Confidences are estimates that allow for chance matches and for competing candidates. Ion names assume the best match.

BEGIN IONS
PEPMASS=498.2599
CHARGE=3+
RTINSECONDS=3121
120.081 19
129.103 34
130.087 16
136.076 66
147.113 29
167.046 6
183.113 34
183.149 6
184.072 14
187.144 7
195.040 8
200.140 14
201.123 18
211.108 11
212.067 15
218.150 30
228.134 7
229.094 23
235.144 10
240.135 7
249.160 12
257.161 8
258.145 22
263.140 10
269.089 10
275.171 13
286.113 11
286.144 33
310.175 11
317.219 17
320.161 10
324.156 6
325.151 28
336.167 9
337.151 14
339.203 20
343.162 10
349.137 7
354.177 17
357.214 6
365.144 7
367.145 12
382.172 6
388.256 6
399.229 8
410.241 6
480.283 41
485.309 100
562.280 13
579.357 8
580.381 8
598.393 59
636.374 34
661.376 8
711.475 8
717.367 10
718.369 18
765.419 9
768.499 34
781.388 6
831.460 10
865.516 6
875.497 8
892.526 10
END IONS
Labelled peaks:
y1-H2O 129.10
y1-NH3 130.09
imm(Y) 136.08
y1 147.11
y2-H2O 200.14
a2 201.12
b2-H2O 211.11
y2 218.15
y6-NH3^2 310.18
y3 317.22
GVY internal 320.16
b3-H2O 325.15
b3 343.16
y4 480.28
y5 579.36
y6 636.37
y7 765.42
Proposed sequence: EVNLGTNEGVYVAK, probability 0.99
Chemical formula: C65H105N17O23
Precursor mass error: +0.6 ppm
Bonds covered: 8 of 13
Protein: Probable periplasmic serine endoprotease DegP-like (htrA, D8DWJ3)
Residues: 307-320
Organism: Segatella baroniae
Observed mass: 1491.758 Da
Residues whose order the peaks leave open: E1-N3, L4-N7
Probably co-isolated: NNGILPLQK (2+, m/z 498.80): b2 229.09, y2 275.17, b3 286.11, y3 388.26, y4 485.31, y5 598.39, y6 711.48, y7 768.50

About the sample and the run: The sample was obtained from Segatella baroniae B14. Sample details: strain: B14; material: cells; medium: M2-B. The digesting enzyme was trypsin. Data were collected with HCD fragmentation on Q Exactive HF.